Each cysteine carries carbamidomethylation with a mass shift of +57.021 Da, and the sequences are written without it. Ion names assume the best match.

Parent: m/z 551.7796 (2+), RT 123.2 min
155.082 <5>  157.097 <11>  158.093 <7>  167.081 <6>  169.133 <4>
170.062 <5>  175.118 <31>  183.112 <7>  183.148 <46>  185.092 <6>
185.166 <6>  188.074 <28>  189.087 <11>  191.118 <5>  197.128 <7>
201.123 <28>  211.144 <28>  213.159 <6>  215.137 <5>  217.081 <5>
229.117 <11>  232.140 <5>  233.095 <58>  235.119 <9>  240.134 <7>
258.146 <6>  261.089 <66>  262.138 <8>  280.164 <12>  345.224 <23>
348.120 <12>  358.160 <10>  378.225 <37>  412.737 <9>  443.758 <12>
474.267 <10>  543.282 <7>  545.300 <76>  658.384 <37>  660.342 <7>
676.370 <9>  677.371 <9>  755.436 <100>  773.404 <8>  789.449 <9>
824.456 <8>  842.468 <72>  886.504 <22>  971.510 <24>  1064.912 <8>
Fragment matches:
- 175.118: y1 +R
- 232.140: y2 +G
- 345.224: y3 +L
- 474.267: y4 +E
- 545.300: y5 +A
- 658.384: y6 +L
- 755.436: y7 +P
- 378.225: y7++
- 842.468: y8 +S
- 971.510: y9 +E
- 261.089: b2 +ME
- 348.120: b3 +S
- 158.093: y1-NH3
- 824.456: y8-H2O
- 412.737: y8-H2O++
- 233.095: a2
- 157.097: SP-CO internal
- 167.081: SP-H2O internal
- 183.148: PL-CO internal
- 185.092: SP internal
- 189.087: ES-CO internal
- 211.144: PL internal
- 217.081: ES internal
Possible sequences: {"MESPLAELGR": "99%"}
Modifications: none; Elemental formula: C46H79N13O16S; Calculated mass: 1101.5488 Da; Precursor mass error: -3.8 ppm; Explained intensity: 73%; Backbone bonds with an ion: 9 of 9; From protein: endopeptidase La (PA4576, Q9HVK8); Residues: 392-401; Protein's organism: Pseudomonas aeruginosa; Measured neutral mass: 1101.545 Da

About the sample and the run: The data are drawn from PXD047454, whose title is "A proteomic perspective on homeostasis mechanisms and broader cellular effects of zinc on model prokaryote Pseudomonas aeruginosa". The sample was sourced from Pseudomonas aeruginosa PAO1. Recorded for this sample: material: cells; medium: M9 minimal medium; time: 16 h (mid-log phase). The protease used was trypsin. The spectra were recorded on Q Exactive.